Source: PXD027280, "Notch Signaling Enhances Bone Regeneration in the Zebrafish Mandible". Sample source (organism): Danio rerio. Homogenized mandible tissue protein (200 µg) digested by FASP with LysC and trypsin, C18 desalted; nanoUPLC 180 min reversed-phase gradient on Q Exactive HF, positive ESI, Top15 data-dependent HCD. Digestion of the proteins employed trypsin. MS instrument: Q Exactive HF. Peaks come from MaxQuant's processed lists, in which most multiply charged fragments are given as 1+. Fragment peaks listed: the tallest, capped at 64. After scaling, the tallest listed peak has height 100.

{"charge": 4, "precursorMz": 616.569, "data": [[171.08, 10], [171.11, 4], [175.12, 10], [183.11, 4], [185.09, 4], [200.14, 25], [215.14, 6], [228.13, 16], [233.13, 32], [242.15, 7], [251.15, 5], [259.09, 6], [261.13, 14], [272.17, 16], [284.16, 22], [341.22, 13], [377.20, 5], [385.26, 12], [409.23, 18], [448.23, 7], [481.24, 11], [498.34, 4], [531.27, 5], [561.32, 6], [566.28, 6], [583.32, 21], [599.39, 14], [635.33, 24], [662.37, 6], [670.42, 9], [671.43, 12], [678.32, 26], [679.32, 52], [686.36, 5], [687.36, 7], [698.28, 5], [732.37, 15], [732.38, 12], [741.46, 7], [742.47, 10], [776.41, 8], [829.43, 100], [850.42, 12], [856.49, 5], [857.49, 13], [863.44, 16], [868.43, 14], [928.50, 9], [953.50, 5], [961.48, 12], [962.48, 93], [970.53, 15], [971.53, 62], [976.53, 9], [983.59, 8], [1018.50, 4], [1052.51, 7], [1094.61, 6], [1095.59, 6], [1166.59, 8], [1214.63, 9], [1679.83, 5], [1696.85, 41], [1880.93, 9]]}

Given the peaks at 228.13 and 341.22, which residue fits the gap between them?
Here the gap is 113.09, a match for leucine or isoleucine (L/I) with its residue mass of 113.08.

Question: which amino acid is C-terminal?
R = arginine.

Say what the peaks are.
y1 +R = 175.12, y3 +PH = 409.23, y5 +PE = 635.33, y6 +P = 732.38, y7 +P = 829.43, y8 +V = 928.50, y15 = 1696.85, y15+++ = 566.28, y17 +PS = 1880.93, b2 +NL = 228.13, b3 +L = 341.22, b5 +QN = 583.32, y4-NH3++ = 261.13, y15-NH3 = 1679.83, b6-H2O = 662.37, a2 = 200.14

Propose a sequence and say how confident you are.
1) NLLQNPSPYGVNHTVPPPEPHR [99%]

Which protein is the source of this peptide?
F-box only protein 50 (nccrp1, Q568V3), residues 40 to 61.

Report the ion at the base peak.
Peak m/z 829.43 -> y7: the last 7 residues (PPPEPHR), charge 1+.

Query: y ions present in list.
y1, y3, y5, y6, y7, y8, y15 and y17.